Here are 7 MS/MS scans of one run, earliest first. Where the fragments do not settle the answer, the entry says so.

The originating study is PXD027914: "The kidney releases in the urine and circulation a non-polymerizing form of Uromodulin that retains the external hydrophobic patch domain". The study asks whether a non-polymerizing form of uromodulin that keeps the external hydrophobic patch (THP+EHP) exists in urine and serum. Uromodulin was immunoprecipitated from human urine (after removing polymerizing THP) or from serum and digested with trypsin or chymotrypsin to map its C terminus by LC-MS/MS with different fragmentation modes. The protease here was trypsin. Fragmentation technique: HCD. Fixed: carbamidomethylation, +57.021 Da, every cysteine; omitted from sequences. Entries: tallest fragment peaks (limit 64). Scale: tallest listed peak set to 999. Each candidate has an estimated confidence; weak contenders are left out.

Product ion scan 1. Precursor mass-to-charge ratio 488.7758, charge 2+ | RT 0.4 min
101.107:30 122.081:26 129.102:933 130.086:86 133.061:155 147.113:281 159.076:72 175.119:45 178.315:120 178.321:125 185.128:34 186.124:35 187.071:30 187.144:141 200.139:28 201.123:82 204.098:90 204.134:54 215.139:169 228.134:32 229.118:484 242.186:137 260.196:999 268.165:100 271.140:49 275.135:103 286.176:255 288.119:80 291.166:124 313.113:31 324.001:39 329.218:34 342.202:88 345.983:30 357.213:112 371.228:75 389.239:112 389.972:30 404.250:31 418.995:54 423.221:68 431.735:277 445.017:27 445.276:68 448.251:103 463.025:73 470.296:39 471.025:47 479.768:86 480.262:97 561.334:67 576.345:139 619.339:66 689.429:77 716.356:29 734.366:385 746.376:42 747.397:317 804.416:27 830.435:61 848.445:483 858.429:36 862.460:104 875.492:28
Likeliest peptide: IKDNTISGK as its M+1 isotope (probable, 90%)
Formula: C41H74N12O15
Calculated monoisotopic mass: 974.5397 Da
Assignments:
147.113 → y1
204.134 → y2
291.166 → y3
404.250 → y4
619.339 → y6
734.366 → y7
862.460 → y8
431.735 → y8^2
242.186 → b2
357.213 → b3
129.102 → y1-H2O
130.086 → y1-NH3
186.124 → y2-H2O
716.356 → y7-H2O
423.221 → y8-NH3^2
329.218 → a3
101.107 → imm(K)

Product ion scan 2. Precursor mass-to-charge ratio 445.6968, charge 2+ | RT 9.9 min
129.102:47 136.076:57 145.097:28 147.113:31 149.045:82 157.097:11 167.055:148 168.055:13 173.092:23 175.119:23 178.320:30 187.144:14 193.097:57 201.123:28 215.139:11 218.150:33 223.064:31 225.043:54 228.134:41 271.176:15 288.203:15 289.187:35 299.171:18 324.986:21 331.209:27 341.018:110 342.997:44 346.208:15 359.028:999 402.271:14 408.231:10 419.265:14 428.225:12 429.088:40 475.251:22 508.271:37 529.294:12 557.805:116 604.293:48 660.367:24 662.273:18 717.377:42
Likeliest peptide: unknown

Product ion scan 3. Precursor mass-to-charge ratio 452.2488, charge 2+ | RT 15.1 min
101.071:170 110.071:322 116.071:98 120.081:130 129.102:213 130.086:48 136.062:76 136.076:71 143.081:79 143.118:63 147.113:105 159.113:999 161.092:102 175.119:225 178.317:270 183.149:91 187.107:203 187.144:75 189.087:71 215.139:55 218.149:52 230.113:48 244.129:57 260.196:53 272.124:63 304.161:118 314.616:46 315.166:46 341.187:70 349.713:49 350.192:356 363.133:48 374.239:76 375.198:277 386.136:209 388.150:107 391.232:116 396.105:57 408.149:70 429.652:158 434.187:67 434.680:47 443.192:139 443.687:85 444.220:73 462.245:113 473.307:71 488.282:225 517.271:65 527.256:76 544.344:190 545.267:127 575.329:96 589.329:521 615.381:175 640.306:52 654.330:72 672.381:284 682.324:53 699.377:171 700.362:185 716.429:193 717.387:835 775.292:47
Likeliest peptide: SVQTLAER (probable, 95%)
Formula: C37H66N12O14
Calculated monoisotopic mass: 902.4821 Da
Assignments:
175.119 → y1
304.161 → y2
375.198 → y3
488.282 → y4
589.329 → y5
717.387 → y6
187.107 → b2
315.166 → b3
699.377 → y6-H2O
700.362 → y6-NH3
350.192 → y6-H2O^2
159.113 → a2
187.144 → int(TL-CO)
215.139 → int(TL)
230.113 → int(QT)
101.071 → imm(Q)
Looks chimeric with: RSAETHPLTWR [z=3] - b4 444.220, y3 462.245, b5 545.267, y4 575.329, y5 672.381, b6 682.324

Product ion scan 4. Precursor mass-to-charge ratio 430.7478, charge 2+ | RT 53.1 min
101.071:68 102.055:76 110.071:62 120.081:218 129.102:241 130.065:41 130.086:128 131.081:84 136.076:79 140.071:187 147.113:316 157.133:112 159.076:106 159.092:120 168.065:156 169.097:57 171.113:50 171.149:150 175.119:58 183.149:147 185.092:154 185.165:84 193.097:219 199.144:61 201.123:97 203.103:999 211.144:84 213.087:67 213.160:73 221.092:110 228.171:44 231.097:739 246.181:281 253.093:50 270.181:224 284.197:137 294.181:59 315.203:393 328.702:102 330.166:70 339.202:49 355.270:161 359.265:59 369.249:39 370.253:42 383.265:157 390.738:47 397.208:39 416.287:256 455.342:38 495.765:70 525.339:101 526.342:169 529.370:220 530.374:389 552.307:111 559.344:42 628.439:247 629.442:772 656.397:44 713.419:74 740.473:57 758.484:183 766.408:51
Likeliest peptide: FGPAEVLK (probable, 85%)
Formula: C41H65N9O11
Calculated monoisotopic mass: 859.4804 Da
Assignments:
147.113 → y1
359.265 → y3
559.344 → y5
656.397 → y6
328.702 → y6^2
713.419 → y7
129.102 → y1-H2O
130.086 → y1-NH3
102.055 → imm(E)
120.081 → imm(F)
Looks chimeric with: TEVLGLVK [z=2] - b2 231.097, y2 246.181, b3 330.166, y4 416.287, y5 529.370, y6 628.439

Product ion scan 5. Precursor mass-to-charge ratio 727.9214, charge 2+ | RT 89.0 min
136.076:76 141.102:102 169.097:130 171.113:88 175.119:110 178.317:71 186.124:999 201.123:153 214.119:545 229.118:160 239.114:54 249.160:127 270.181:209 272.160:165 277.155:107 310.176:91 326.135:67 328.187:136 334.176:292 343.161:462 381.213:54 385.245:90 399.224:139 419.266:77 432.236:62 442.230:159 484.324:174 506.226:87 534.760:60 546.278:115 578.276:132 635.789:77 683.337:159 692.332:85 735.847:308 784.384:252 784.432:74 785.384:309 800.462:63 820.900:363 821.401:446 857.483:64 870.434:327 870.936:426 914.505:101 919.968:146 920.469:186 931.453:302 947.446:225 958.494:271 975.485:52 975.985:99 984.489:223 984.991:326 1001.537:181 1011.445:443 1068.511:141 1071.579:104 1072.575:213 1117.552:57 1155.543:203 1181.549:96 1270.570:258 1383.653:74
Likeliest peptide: GVLLASGGPSSALIGR (probable, 90%)
Formula: C63H111N19O20
Calculated monoisotopic mass: 1453.8253 Da
Assignments:
175.119 → y1
800.462 → y8
857.483 → y9
914.505 → y10
1001.537 → y11
1072.575 → y12
270.181 → b3
Looks chimeric with: NVEVVAVSIDSHFTHNAWR [z=3] - b2 214.119, b3 343.161, y3 432.236, b4 442.230, y4 546.278, y5 683.337, y6 784.384, y7 931.453, y8 1068.511, y9 1155.543, y10 1270.570, y11 1383.653

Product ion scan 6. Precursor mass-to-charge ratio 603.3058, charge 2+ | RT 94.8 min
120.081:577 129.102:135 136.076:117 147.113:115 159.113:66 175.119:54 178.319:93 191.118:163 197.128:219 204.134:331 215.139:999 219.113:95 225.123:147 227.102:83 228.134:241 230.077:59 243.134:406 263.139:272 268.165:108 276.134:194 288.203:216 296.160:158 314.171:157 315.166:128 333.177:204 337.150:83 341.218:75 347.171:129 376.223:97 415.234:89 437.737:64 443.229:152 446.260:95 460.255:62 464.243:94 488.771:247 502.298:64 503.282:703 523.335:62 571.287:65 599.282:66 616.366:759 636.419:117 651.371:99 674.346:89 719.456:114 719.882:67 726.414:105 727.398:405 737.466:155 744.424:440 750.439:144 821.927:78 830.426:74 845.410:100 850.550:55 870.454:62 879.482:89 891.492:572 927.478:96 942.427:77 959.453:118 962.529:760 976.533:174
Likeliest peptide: DNPEVLDYLK (likely, 80%)
Assignments:
147.113 → y1
651.371 → y5
750.439 → y6
879.482 → y7
976.533 → y8
488.771 → y8^2
230.077 → b2
129.102 → y1-H2O
136.076 → imm(Y)
Looks chimeric with: ELAFQLGLEGK [z=2] - y2 204.134, b2 243.134, b3 314.171, y3 333.177, y4 446.260, y5 503.282, y6 616.366, y7 744.424, y8 891.492, y9 962.529

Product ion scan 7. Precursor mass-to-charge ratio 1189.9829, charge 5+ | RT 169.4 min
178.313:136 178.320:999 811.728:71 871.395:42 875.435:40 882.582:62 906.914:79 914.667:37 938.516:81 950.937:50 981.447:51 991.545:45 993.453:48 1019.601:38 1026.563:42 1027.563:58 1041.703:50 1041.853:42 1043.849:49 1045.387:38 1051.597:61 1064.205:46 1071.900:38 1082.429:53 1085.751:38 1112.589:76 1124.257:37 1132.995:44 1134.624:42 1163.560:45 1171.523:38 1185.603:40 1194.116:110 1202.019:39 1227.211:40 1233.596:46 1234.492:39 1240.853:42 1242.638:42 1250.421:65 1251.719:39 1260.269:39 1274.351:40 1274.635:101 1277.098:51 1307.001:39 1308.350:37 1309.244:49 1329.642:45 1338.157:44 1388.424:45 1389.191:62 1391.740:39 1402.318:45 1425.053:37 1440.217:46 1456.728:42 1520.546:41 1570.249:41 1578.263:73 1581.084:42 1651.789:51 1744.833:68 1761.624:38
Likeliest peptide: not identified